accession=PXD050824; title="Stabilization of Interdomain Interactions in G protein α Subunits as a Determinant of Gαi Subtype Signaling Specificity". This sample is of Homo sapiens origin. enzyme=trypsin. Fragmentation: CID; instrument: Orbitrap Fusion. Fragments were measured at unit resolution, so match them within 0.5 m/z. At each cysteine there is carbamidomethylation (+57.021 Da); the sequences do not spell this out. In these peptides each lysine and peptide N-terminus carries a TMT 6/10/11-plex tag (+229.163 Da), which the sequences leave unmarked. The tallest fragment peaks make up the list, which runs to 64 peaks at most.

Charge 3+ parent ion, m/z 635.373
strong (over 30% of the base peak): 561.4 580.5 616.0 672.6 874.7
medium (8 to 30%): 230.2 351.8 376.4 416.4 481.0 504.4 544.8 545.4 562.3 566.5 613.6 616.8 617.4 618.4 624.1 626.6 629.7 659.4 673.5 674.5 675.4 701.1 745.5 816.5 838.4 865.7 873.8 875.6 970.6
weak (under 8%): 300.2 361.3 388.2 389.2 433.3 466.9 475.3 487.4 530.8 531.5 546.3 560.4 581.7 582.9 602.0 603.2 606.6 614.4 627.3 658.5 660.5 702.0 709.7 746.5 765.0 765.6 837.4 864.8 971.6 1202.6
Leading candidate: KDEEQAALGQK, confident
Mods: only the fixed ones | Chemical formula: C74[13C]12H145N18[15N]3O26 | Intensity explained: 60% | Backbone bonds with an ion: 10 of 10 | Precursor neutral mass: 1903.097 Da
Assigned peaks: b2++ = 351.8, y1 = 376.4, b3++ = 416.4, b4++ = 481.0, y2-NH3 = 487.4, y2 = 504.4, b5++ = 544.8, y3 = 561.4, y3 iso1 = 562.3, b6++ = 580.5, y9++ = 602.0, b7++ = 616.0, prec-H2O+++ = 629.7, y10++ = 659.4, b8++ = 672.6, y4 = 674.5, y4 iso1 = 675.4, b9++ = 701.1, y5 = 745.5, y5 iso1 = 746.5, b10++ = 765.0, y6 = 816.5, y9 = 1202.6